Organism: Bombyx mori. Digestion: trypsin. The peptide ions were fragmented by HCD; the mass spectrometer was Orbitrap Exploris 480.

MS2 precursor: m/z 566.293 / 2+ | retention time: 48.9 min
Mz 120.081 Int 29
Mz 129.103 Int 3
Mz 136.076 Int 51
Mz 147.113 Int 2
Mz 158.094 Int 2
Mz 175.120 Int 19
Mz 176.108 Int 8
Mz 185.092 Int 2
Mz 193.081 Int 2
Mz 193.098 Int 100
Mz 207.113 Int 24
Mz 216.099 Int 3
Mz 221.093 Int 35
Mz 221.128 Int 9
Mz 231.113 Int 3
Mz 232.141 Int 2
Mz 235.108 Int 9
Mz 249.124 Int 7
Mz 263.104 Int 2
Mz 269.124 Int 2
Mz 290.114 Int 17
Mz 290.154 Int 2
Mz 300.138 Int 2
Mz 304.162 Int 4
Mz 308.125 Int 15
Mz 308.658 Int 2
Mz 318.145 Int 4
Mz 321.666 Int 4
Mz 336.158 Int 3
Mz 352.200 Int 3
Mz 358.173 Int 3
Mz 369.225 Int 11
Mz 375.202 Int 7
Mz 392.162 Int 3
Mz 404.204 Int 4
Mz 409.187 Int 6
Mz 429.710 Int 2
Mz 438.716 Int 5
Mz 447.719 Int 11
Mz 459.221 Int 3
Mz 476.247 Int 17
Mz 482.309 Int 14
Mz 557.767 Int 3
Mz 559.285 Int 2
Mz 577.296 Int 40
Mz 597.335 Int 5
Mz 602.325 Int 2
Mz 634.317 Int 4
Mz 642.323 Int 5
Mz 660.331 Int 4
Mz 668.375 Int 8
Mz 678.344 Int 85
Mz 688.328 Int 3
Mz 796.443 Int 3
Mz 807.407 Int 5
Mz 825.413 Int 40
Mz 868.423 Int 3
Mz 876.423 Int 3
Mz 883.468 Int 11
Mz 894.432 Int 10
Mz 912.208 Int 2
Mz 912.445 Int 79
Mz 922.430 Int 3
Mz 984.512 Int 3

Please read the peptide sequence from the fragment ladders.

For precursor m/z 566.293 and charge 2+: neutral mass 1130.571 Da.

y ladder from the C-terminus, baseline water + proton = 19.018:
y1 175.120: +156.102 = R
y3 369.225: +194.105 = maybe P + P
y4 482.309: +113.084 = L/I
y5 597.335: +115.026 = D
y6 668.375: +71.040 = A
y7 796.443: +128.068 = Q
y8 883.468: +87.025 = S
y9 984.512: +101.044 = T
Step from the last y ion to MH+: 147.07 = F

b ladder, starting at 1.007 for a proton, read from the N-terminus:
b2 249.124: +248.117 = a gap that fits F + T (order open)
b3 336.158: +87.034 = S

Result: FTSQADL[194.105]R, incomplete where a mass is shown. L is written for L/I.

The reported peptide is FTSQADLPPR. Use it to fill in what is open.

PP accounts for the 194.105 gap (calc. 194.106).
Whole peptide: calculated 1130.572 Da, measured 1130.571.

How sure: 99%
Assigned peaks:
- 120.081: imm(F)
- 158.094: y1-NH3
- 175.120: y1
- 221.128: a2
- 231.113: b2-H2O
- 249.124: b2
- 318.145: b3-H2O
- 336.158: b3
- 352.200: y3-NH3
- 369.225: y3
- 482.309: y4
- 597.335: y5
- 668.375: y6
- 796.443: y7
- 883.468: y8
- 984.512: y9
Apparently also in the isolation window: GYSFTTTAER (2+, m/z 566.77): b2 221.093, y2 304.162, b3 308.125, y3 375.202, y4 476.247, y5 577.296, y6 678.344, y7 825.413, y8 912.445